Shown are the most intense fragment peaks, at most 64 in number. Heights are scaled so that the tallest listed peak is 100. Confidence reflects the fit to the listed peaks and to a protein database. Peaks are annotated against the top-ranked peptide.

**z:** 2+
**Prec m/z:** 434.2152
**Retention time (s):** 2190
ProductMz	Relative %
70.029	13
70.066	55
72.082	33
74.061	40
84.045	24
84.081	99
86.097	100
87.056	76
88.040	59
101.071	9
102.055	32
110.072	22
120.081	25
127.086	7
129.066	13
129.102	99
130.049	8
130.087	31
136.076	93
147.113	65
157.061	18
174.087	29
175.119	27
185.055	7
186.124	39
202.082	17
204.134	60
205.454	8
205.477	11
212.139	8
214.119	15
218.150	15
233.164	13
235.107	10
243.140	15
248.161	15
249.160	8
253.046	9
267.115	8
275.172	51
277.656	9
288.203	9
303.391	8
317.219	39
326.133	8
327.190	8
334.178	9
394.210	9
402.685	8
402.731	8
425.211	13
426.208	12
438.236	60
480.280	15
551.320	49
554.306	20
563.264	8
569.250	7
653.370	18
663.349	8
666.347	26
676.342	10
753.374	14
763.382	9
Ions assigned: 147.113 is y1 +K, 218.150 is y2 +A, 275.172 is y3 +G, 438.236 is y4 +Y, 551.320 is y5 +L, 666.347 is y6 +D, 753.374 is y7 +S, 202.082 is b2 +NS, 129.102 is y1-H2O, 130.087 is y1-NH3, 185.055 is b2-NH3, 87.056 is a1, 174.087 is a2, 425.211 is p-H2O++, 334.178 is int. LYG, 84.081 is immonium K-NH3, 86.097 is immonium L/I, 88.040 is immonium D, 136.076 is immonium Y
Assignment: NSDLYGAK (almost certain)
PTMs: none
Error: +2.8 ppm
Intensity explained: 55%
Cleavages seen: 7 of 7
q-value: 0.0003
Protein's organism: Homo sapiens

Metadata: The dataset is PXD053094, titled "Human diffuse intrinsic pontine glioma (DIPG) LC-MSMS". organism=Homo sapiens. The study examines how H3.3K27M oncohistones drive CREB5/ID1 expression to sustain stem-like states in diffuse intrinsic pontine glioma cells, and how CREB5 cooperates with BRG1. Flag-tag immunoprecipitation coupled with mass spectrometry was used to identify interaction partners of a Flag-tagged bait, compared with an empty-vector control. Experimental condition: material: anti-Flag immunoprecipitate from whole-cell lysate; extract: Flag affinity pull-down, SDS-PAGE gel bands. Enzyme: trypsin. Measured on Q Exactive HF (HCD).